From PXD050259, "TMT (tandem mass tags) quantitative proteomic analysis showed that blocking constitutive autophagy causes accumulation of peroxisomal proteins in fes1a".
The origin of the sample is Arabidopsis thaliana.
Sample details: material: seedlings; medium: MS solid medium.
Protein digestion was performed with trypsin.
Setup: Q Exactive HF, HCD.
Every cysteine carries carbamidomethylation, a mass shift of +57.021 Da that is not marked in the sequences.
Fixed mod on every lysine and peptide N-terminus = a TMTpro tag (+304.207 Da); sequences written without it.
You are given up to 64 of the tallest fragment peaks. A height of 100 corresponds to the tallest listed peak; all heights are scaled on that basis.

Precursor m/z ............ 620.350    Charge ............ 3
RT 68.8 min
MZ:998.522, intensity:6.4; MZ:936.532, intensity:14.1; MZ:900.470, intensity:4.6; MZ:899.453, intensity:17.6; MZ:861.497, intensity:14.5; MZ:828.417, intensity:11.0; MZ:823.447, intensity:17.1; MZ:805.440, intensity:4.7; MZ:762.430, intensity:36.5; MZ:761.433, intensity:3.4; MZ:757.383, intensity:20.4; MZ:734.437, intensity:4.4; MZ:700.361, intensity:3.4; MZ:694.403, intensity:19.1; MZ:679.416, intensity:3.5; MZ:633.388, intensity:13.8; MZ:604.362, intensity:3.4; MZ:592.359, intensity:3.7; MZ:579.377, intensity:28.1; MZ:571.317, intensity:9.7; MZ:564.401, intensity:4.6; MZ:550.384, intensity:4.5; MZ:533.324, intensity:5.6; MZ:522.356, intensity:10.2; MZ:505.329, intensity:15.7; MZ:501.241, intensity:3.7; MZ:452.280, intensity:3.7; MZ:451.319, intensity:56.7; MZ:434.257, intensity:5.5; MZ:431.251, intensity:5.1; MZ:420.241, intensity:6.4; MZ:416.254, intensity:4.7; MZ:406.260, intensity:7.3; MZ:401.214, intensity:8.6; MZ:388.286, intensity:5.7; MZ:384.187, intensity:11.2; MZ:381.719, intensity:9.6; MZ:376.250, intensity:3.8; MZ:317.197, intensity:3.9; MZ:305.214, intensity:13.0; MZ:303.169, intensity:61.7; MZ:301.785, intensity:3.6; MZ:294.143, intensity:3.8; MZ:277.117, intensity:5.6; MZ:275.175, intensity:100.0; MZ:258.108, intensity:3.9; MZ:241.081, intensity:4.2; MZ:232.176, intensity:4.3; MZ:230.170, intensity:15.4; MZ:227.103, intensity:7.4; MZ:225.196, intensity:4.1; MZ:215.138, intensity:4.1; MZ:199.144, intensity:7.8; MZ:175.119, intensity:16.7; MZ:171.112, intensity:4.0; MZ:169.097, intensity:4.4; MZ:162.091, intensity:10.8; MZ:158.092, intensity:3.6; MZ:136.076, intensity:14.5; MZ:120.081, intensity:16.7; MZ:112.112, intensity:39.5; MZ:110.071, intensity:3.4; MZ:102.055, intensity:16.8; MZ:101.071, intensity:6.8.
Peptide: TVQEVVAAGEGIPER, uncertain, 45%; TVQEVVAAGEGLPER, uncertain, 45%
Precursor neutral mass: 1858.028 Da
Assignments for the first candidate:
175.119 y1
401.214 y3
571.317 y5
700.361 y6
757.383 y7
828.417 y8
899.453 y9
998.522 y10
406.260 b1
505.329 b2
633.388 b3
762.430 b4
861.497 b5
158.092 y1-NH3
384.187 y3-NH3
734.437 a4
258.108 internal AGE
101.071 Q immonium
102.055 E immonium
305.214 whole tag